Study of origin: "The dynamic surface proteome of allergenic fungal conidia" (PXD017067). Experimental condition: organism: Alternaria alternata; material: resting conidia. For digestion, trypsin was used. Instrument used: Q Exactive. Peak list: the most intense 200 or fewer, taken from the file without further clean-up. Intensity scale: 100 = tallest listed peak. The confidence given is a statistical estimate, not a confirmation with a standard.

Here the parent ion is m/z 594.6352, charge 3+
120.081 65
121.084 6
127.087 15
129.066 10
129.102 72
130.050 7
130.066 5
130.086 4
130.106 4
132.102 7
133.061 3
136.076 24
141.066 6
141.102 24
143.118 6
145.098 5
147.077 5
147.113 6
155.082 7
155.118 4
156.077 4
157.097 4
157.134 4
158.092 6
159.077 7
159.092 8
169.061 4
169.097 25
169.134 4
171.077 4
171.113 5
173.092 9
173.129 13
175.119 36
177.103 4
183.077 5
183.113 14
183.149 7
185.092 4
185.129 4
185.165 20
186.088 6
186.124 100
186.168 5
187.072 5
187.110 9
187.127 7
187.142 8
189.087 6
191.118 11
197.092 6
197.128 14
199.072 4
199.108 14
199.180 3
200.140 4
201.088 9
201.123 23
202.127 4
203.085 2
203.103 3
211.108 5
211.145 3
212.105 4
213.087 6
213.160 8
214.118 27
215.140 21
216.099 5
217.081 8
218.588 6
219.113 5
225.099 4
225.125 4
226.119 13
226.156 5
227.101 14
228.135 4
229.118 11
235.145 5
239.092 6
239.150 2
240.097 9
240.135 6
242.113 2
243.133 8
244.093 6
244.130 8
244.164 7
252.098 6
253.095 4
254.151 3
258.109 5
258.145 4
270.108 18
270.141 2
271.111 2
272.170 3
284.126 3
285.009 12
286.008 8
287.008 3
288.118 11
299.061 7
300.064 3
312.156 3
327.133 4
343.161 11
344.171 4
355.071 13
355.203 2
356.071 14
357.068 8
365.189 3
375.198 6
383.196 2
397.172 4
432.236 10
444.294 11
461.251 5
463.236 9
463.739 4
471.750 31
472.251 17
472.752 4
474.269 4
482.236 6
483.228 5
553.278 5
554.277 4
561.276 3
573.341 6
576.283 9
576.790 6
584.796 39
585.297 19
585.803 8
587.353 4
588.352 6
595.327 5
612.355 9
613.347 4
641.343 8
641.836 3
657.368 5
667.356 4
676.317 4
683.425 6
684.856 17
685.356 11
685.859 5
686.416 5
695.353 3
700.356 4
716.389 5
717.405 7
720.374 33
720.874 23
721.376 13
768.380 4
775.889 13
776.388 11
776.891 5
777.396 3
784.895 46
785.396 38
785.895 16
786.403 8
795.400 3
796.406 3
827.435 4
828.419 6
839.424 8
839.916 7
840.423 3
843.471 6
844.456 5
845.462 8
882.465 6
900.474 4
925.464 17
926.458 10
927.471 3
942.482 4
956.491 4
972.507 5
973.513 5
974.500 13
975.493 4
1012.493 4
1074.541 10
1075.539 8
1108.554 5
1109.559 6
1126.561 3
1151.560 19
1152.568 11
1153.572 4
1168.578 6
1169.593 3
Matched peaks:
175.119 → y(1)
432.236 → y(3)
561.276 → y(4)
942.482 → y(7)
471.750 → y(7)++
1168.578 → y(9)
584.796 → y(9)++
641.343 → y(10)++
684.856 → y(11)++
720.374 → y(12)++
784.895 → y(13)++
214.118 → b(2)
343.161 → b(3)
158.092 → y(1)-NH3
344.171 → y(2)-NH3
700.356 → y(5)-NH3
827.435 → y(6)-H2O
828.419 → y(6)-NH3
925.464 → y(7)-NH3
463.236 → y(7)-NH3++
1151.560 → y(9)-NH3
576.283 → y(9)-NH3++
775.889 → y(13)-H2O++
197.092 → b(2)-NH3
397.172 → b(4)-NH3
186.124 → a(2)
270.108 → int(EAS-H2O)
288.118 → int(EAS)
768.380 → int(PQREAW)
159.092 → imm W
271.111 → int(EAS-H2O) iso1
463.739 → y(7)-NH3++ iso1
472.251 → y(7)++ iso1
472.752 → y(7)++ iso2
576.790 → y(9)-NH3++ iso1
585.297 → y(9)++ iso1
585.803 → y(9)++ iso2
685.356 → y(11)++ iso1
685.859 → y(11)++ iso2
720.874 → y(12)++ iso1
721.376 → y(12)++ iso2
776.388 → y(13)-H2O++ iso1
776.891 → y(13)-H2O++ iso2
777.396 → y(13)-H2O++ iso3
785.396 → y(13)++ iso1
785.895 → y(13)++ iso2
786.403 → y(13)++ iso3
1152.568 → y(9)-NH3 iso1
1153.572 → y(9)-NH3 iso2
Putative peptide: NVEASIPEPQREAWR
Estimated confidence: confident, 99%
Runners-up: -
PTMs: none
Precursor error: -1.1 ppm
Share of listed intensity explained: 39%
Bonds covered: 9 of 14
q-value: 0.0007
Order not fixed by the main ion series: N1-V2, P7-E8, P9-R11, A13-W14